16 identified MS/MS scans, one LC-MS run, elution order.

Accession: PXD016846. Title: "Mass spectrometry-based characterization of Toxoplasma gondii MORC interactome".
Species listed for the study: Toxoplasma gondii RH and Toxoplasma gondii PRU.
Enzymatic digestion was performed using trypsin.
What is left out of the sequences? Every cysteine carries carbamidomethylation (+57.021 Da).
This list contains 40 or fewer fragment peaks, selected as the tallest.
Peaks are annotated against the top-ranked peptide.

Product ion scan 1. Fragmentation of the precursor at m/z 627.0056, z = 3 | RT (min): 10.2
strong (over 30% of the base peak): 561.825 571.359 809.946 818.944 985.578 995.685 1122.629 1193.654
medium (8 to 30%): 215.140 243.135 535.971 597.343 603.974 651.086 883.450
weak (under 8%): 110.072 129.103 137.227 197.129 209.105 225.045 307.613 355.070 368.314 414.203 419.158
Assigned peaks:
| m/z | ion |
|---|---|
| 571.359 | y5 |
| 985.578 | y9 |
| 561.825 | y10²⁺ +H |
| 597.343 | y11²⁺ +A |
| 818.944 | y16²⁺ |
| 243.135 | b2 +IE |
| 809.946 | y16-H2O²⁺ |
| 215.140 | a2 |
| 197.129 | int PV |
| 209.105 | int AH |
| 110.072 | H immonium |
Top candidate: IEEGGTVAHSQAKPVVTR [highly likely]
Molecular formula: C80H135N25O27
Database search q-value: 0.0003

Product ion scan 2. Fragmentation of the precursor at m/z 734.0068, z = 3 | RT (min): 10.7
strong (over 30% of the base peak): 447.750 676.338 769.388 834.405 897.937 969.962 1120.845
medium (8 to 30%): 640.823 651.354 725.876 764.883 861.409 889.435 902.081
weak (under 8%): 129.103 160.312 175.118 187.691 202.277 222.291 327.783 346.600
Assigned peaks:
| m/z | ion |
|---|---|
| 175.118 | y1 +R |
| 651.354 | y5 |
| 447.750 | y7²⁺ +SR |
| 640.823 | y11²⁺ |
| 676.338 | y12²⁺ +A |
| 725.876 | y13²⁺ +V |
| 769.388 | y14²⁺ +S |
| 897.937 | y17²⁺ +GAE |
| 969.962 | y19²⁺ +GS |
| 889.435 | y17-NH3²⁺ |
Top candidate: GGM(+15.99)GSGAESVAPSSDSRPEHLR [highly likely]
Molecular formula: C87H142N30O35S
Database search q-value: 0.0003

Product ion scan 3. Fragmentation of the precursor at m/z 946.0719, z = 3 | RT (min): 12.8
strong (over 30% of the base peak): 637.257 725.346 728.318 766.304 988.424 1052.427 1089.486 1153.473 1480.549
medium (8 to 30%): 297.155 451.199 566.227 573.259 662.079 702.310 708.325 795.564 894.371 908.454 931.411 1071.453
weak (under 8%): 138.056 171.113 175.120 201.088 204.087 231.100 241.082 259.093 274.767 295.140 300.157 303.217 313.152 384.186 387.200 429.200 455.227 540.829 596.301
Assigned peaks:
| m/z | ion |
|---|---|
| 175.120 | y1 +R |
| 451.199 | y3 +M(+15.99)E |
| 566.227 | y4 +D |
| 637.257 | y5 +A |
| 766.304 | y6 +E |
| 894.371 | y7 +Q |
| 1052.427 | y9 +GT |
| 1153.473 | y10 +T |
| 171.113 | b2 +VA |
| 300.157 | b3 +E |
| 429.200 | b4 +E |
| 725.346 | b7 +PAQ |
| 387.200 | y3-CH4SO |
| 702.310 | y6-CH4SO |
| 931.411 | y8-CH4SO |
| 1089.486 | y10-CH4SO |
| 708.325 | b7-NH3 |
| 201.088 | int AE |
| 231.100 | int EE-CO |
| 241.082 | int EE-H2O |
| 259.093 | int EE |
| 295.140 | int QPS-H2O |
| 297.155 | int PAQ |
| 313.152 | int QPS |
| 455.227 | int PSQAA |
Top candidate: VAEEPAQPSQAAGTDACTGTQEADM(+15.99)ER [highly likely]
Molecular formula: C111H178N34O49S2
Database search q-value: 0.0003

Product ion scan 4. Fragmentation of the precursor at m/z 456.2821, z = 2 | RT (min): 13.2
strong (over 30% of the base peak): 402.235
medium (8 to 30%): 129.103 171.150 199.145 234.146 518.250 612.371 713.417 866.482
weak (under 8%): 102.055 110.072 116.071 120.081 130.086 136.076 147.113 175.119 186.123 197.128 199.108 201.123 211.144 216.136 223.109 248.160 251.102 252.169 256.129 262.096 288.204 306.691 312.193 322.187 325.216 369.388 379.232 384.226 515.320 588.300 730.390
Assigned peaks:
| m/z | ion |
|---|---|
| 147.113 | y1 +K |
| 234.146 | y2 +S |
| 402.235 | y4 +PA |
| 515.320 | y5 +I |
| 612.371 | y6 +P |
| 306.691 | y6²⁺ |
| 713.417 | y7 +T |
| 199.145 | b2 +VV |
| 129.103 | y1-H2O |
| 130.086 | y1-NH3 |
| 216.136 | y2-H2O |
| 384.226 | y4-H2O |
| 379.232 | b4-H2O |
| 171.150 | a2 |
| 199.108 | int TP |
| 201.123 | int VT |
| 211.144 | int PI |
| 256.129 | int PAS |
| 312.193 | int TPI |
Top candidate: VVTPIPASK [almost certain]
Molecular formula: C42H74N10O12
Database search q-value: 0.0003

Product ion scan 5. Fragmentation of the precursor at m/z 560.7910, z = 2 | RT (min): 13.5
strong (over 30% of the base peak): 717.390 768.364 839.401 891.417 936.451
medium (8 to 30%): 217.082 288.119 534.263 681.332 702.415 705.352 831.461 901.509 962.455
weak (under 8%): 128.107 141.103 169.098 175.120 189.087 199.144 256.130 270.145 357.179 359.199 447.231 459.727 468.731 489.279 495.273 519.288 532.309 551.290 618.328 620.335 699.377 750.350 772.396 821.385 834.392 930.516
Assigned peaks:
| m/z | ion |
|---|---|
| 175.120 | y1 +R |
| 447.231 | y5 |
| 534.263 | y6 +S |
| 681.332 | y7 +F |
| 768.364 | y8 +S |
| 839.401 | y9 +A |
| 936.451 | y10 +P |
| 468.731 | y10²⁺ |
| 750.350 | y8-H2O |
| 821.385 | y9-H2O |
| 459.727 | y10-H2O²⁺ |
| 141.103 | int AP-CO |
| 169.098 | int AP |
| 256.130 | int PAS |
Top candidate: LAPASFSGSGAR [almost certain]
Molecular formula: C48H77N15O16
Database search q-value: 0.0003

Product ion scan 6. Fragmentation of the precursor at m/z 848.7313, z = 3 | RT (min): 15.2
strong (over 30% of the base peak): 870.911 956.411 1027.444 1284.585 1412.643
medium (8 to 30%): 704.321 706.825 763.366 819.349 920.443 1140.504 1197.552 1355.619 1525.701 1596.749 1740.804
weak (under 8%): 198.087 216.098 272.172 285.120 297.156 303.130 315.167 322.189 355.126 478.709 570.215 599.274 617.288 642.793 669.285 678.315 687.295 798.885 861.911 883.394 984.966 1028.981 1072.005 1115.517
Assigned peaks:
| m/z | ion |
|---|---|
| 272.172 | y2 +PR |
| 617.288 | y5 +SEE |
| 704.321 | y6 +S |
| 819.349 | y7 +D |
| 956.411 | y8 +H |
| 478.709 | y8²⁺ |
| 1027.444 | y9 +A |
| 1197.552 | y11 +GL |
| 599.274 | y11²⁺ |
| 1284.585 | y12 +S |
| 642.793 | y12²⁺ |
| 1355.619 | y13 +A |
| 678.315 | y13²⁺ |
| 1412.643 | y14 +G |
| 706.825 | y14²⁺ |
| 763.366 | y15²⁺ +I |
| 1596.749 | y16 +A |
| 798.885 | y16²⁺ |
| 1740.804 | y18 +GS |
| 870.911 | y18²⁺ |
| 920.443 | y19²⁺ +V |
| 984.966 | y20²⁺ +E |
| 1072.005 | y22²⁺ +SS |
| 1115.517 | y23²⁺ +S |
| 315.167 | b3 +VSQ |
| 861.911 | y18-H2O²⁺ |
| 297.156 | b3-H2O |
| 687.295 | b7-H2O |
| 198.087 | int SQ-H2O |
| 216.098 | int SQ |
| 285.120 | int SQS-H2O |
| 303.130 | int SQS |
| 322.189 | int LAH |
Top candidate: VSQSSSEVGSAIGASGLAHDSSEEPR [almost certain]
Molecular formula: C102H166N32O44
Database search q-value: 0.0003

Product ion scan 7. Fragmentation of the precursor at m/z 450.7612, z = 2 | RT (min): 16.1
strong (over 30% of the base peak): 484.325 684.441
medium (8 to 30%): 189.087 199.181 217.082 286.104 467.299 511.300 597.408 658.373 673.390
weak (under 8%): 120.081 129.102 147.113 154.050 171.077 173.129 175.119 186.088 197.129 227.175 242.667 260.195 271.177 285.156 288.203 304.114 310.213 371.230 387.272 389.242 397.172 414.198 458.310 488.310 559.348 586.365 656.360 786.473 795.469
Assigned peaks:
| m/z | ion |
|---|---|
| 175.119 | y1 +R |
| 288.203 | y2 +L |
| 387.272 | y3 +V |
| 484.325 | y4 +P |
| 242.667 | y4²⁺ |
| 597.408 | y5 +L |
| 684.441 | y6 +S |
| 217.082 | b2 +SE |
| 304.114 | b3 +S |
| 271.177 | y2-NH3 |
| 467.299 | y4-NH3 |
| 795.469 | y7-H2O |
| 286.104 | b3-H2O |
| 189.087 | a2 |
| 197.129 | int PV |
| 310.213 | int LPV |
Top candidate: SESLPVLR [almost certain]
Molecular formula: C39H69N11O13
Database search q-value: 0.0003

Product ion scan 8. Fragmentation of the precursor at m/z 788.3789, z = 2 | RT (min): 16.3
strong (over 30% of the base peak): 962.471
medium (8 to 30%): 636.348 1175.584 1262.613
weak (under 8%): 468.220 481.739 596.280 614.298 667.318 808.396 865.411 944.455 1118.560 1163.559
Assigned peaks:
| m/z | ion |
|---|---|
| 636.348 | y6 |
| 808.396 | y8 +GD |
| 865.411 | y9 +G |
| 962.471 | y10 +P |
| 481.739 | y10²⁺ |
| 1118.560 | y12 +GV |
| 1175.584 | y13 +G |
| 1262.613 | y14 +S |
| 944.455 | y10-H2O |
| 596.280 | b8-H2O |
Top candidate: GGAQSGGVPGGDGGFLSR [highly likely]
Molecular formula: C65H102N22O24
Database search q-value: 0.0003

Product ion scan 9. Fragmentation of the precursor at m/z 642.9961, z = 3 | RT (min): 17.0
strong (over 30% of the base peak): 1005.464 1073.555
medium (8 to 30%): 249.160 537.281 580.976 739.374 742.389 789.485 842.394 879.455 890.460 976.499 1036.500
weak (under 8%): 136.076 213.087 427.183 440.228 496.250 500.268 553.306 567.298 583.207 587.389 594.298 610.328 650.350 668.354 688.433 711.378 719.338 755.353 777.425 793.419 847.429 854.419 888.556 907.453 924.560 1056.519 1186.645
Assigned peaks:
| m/z | ion |
|---|---|
| 496.250 | y4 |
| 742.389 | y6 +VF |
| 879.455 | y7 +H |
| 440.228 | y7²⁺ |
| 976.499 | y8 +P |
| 1073.555 | y9 +P |
| 537.281 | y9²⁺ |
| 1186.645 | y10 +L |
| 580.976 | y15³⁺ |
| 854.419 | b8 |
| 1056.519 | y9-NH3 |
| 213.087 | int PD |
| 427.183 | int PDVD |
| 136.076 | Y immonium |
Top candidate: DAPDVDKLPPHVFYASR [highly likely]
Molecular formula: C88H131N23O26
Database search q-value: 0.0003
Another precursor seems to contribute: REPAVGEPAEVTTTVLVR, charge 3, m/z 642.02; its peaks: y5 587.389, b6 610.328, y6 688.433, b7 739.374, y7 789.485, y8 888.556

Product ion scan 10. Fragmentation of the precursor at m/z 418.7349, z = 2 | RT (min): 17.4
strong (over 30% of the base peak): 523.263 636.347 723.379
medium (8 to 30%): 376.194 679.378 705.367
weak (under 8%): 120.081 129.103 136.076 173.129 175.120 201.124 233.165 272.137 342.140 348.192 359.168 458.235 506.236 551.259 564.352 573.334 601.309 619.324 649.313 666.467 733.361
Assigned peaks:
| m/z | ion |
|---|---|
| 175.120 | y1 +R |
| 376.194 | y3 +SN |
| 523.263 | y4 +F |
| 636.347 | y5 +L |
| 723.379 | y6 +S |
| 201.124 | b2 +LS |
| 272.137 | y2-NH3 |
| 359.168 | y3-NH3 |
| 506.236 | y4-NH3 |
| 619.324 | y5-NH3 |
| 705.367 | y6-H2O |
| 173.129 | a2 |
| 348.192 | int SLF |
| 120.081 | F immonium |
Top candidate: LSLFSNR [almost certain]
Molecular formula: C37H61N11O11
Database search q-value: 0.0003

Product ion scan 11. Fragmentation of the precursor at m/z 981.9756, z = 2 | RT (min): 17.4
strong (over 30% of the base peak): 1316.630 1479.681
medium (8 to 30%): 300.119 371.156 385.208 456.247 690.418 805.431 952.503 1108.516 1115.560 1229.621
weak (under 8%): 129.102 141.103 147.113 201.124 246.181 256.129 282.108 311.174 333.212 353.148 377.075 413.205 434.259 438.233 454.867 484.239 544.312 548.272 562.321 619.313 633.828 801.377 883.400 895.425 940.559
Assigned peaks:
| m/z | ion |
|---|---|
| 147.113 | y1 +K |
| 246.181 | y2 +V |
| 333.212 | y3 +S |
| 434.259 | y4 +T |
| 562.321 | y5 +Q |
| 690.418 | y6 +K |
| 805.431 | y7 +D |
| 952.503 | y8 +F |
| 1115.560 | y9 +Y |
| 1229.621 | y10 +N |
| 1316.630 | y11 +S |
| 256.129 | b3 +APS |
| 371.156 | b4 +D |
| 484.239 | b5 +I |
| 129.102 | y1-H2O |
| 544.312 | y5-H2O |
| 353.148 | b4-H2O |
| 141.103 | a2 |
| 456.247 | a5 |
| 282.108 | int PSD-H2O |
| 300.119 | int PSD |
| 413.205 | int PSDI |
Top candidate: APSDIYSNYFDKQTSVK [almost certain]
Molecular formula: C88H131N21O30
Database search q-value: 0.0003

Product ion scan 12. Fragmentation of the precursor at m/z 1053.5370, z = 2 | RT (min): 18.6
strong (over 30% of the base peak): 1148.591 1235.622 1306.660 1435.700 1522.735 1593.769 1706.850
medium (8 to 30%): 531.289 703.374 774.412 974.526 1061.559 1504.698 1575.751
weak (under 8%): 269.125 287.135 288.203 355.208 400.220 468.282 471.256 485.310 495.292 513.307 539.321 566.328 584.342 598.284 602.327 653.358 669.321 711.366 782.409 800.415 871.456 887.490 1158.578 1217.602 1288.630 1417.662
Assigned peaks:
| m/z | ion |
|---|---|
| 288.203 | y2 +LR |
| 531.289 | y5 +GGE |
| 602.327 | y6 +A |
| 703.374 | y7 +T |
| 774.412 | y8 +A |
| 887.490 | y9 +L |
| 974.526 | y10 +S |
| 1061.559 | y11 +S |
| 1148.591 | y12 +S |
| 1235.622 | y13 +S |
| 1306.660 | y14 +A |
| 1435.700 | y15 +E |
| 1522.735 | y16 +S |
| 1593.769 | y17 +A |
| 1706.850 | y18 +L |
| 287.135 | b3 +ASQ |
| 400.220 | b4 +L |
| 513.307 | b5 +L |
| 584.342 | b6 +A |
| 800.415 | b8 +SE |
| 871.456 | b9 +A |
| 1217.602 | y13-H2O |
| 1575.751 | y17-H2O |
| 269.125 | b3-H2O |
| 495.292 | b5-H2O |
| 566.328 | b6-H2O |
| 653.358 | b7-H2O |
| 782.409 | b8-H2O |
| 485.310 | a5 |
Top candidate: ASQLLASEASSSSLATAGGELR [almost certain]
Molecular formula: C86H148N26O35
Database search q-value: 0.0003

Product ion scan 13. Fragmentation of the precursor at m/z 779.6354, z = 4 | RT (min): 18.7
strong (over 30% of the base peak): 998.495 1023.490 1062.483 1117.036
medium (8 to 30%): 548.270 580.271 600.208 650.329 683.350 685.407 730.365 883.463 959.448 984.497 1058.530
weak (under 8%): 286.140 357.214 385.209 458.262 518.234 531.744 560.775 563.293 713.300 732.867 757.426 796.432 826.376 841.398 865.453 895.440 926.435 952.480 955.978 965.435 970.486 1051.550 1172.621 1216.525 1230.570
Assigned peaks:
| m/z | ion |
|---|---|
| 563.293 | y5 |
| 650.329 | y6 +S |
| 926.435 | y8 +FE |
| 1023.490 | y9 +P |
| 560.775 | y10²⁺ +P |
| 959.448 | y18²⁺ |
| 1117.036 | y21²⁺ +PAF |
| 683.350 | b6 |
| 796.432 | b7 +L |
| 883.463 | b8 +S |
| 1051.550 | b10 +PA |
| 998.495 | b19²⁺ |
| 865.453 | b8-H2O |
Top candidate: RVPNTDLSPAFPERGETAGPPFESGFPSR [highly likely]
Molecular formula: C138H207N39O44
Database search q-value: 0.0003

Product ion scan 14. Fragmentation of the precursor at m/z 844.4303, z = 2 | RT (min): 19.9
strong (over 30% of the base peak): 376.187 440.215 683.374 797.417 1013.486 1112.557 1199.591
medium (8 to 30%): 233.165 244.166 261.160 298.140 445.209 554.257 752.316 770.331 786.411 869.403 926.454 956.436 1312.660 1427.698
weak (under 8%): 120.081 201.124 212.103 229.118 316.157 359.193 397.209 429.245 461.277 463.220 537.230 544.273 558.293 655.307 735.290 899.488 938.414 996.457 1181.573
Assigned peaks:
| m/z | ion |
|---|---|
| 244.166 | y2 +PK |
| 359.193 | y3 +D |
| 683.374 | y6 +PNL |
| 797.417 | y7 +N |
| 926.454 | y8 +E |
| 1013.486 | y9 +S |
| 1112.557 | y10 +V |
| 1199.591 | y11 +S |
| 1427.698 | y13 +DL |
| 261.160 | b2 +FI |
| 376.187 | b3 +D |
| 996.457 | y9-NH3 |
| 1181.573 | y11-H2O |
| 558.293 | b5-H2O |
| 233.165 | a2 |
| 201.124 | int LS |
| 212.103 | int NP |
| 229.118 | int ID |
| 440.215 | int PNLD |
| 120.081 | F immonium |
Top candidate: FIDLSVSENPNLDPK [almost certain]
Molecular formula: C75H118N18O26
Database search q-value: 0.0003

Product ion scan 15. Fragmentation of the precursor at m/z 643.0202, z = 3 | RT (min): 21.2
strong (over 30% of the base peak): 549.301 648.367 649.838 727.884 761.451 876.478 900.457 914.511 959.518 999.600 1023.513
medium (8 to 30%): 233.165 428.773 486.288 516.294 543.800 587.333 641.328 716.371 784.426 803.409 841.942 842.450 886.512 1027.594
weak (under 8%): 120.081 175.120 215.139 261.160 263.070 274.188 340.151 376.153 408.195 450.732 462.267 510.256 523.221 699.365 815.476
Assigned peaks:
| m/z | ion |
|---|---|
| 175.120 | y1 +R |
| 516.294 | y4 +PFP |
| 587.333 | y5 +A |
| 716.371 | y6 +E |
| 803.409 | y7 +S |
| 900.457 | y8 +P |
| 450.732 | y8²⁺ |
| 914.511 | b8 |
| 1027.594 | b9 +L |
| 215.139 | a2 |
| 886.512 | a8 |
| 999.600 | a9 |
| 120.081 | F immonium |
Top candidate: LERPLSFALPSEAPFPR [highly likely]
Molecular formula: C90H139N23O24
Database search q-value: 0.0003

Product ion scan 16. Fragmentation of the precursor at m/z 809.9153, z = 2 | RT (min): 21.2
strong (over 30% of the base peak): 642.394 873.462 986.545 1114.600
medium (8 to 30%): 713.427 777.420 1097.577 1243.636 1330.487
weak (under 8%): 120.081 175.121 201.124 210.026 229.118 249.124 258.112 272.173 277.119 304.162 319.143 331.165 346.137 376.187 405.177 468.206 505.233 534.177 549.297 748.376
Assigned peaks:
| m/z | ion |
|---|---|
| 175.121 | y1 +R |
| 304.162 | y2 +E |
| 642.394 | y5 +PLK |
| 713.427 | y6 +A |
| 873.462 | y7 +C |
| 986.545 | y8 +L |
| 1114.600 | y9 +Q |
| 1243.636 | y10 +E |
| 229.118 | b2 +DL |
| 376.187 | b3 +F |
| 505.233 | b4 +E |
| 1097.577 | y9-NH3 |
| 549.297 | y9-NH3²⁺ |
| 201.124 | a2 |
| 249.124 | int FE-CO |
| 277.119 | int FE |
| 405.177 | int FEQ |
| 120.081 | F immonium |
Top candidate: DLFEQLCAPLKER [almost certain]
Molecular formula: C71H115N19O22S
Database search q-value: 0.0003